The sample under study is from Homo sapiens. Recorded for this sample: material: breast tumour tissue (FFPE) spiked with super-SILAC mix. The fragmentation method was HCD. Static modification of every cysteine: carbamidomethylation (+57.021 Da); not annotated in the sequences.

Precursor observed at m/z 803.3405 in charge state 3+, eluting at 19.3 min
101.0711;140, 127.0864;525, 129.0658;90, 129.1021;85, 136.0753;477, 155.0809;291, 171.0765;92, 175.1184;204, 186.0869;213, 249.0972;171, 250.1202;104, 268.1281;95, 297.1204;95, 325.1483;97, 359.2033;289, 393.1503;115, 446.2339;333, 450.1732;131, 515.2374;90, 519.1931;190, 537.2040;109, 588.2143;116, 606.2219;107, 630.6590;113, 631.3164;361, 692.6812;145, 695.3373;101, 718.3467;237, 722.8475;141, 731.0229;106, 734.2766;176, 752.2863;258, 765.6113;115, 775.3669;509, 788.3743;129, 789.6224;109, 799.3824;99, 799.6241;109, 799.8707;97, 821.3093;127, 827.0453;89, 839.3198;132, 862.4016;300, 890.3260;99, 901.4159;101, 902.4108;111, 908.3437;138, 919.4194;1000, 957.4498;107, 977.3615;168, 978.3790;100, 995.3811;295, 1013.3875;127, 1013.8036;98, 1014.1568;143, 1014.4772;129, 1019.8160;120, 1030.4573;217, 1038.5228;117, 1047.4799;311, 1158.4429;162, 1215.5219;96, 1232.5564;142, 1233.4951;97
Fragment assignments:
101.0711	immonium Q
136.0753	immonium Y
175.1184	y1
186.0869	int. GQ
249.0972	b2
359.2033	y3
393.1503	b4
446.2339	y4
450.1732	b5
515.2374	y11-18(2+)
519.1931	b6-18
537.2040	b6
606.2219	b7-18
631.3164	y6
718.3467	y7
734.2766	b8-18
752.2863	b8
775.3669	y8
821.3093	b9-18
839.3198	b9
862.4016	y9
901.4159	y10-18
908.3437	b10-18
919.4194	y10
995.3811	b11-18
1013.3875	b11
1030.4573	y11-17
1047.4799	y11
1158.4429	b12-18
1215.5219	y13-17
1232.5564	y13
Ranking:
* (pyro)-QHGSGSSQSSSYGQQGSGSGQSPSR (confidence 99%)
Modified residues: cyclisation to pyroglutamate on the N-terminus
Formula: C93H142N34O42
Monoisotopic mass: 2407.0021 Da
Precursor mass error: -1.0 ppm
Intensity explained: 63%
Bond coverage: 17 of 24
Taxon: Homo sapiens
Order not fixed by the main ion series: Q1-H2, G3-S4, S7-Q8, G13-Q14, G20-Q21, P23-S24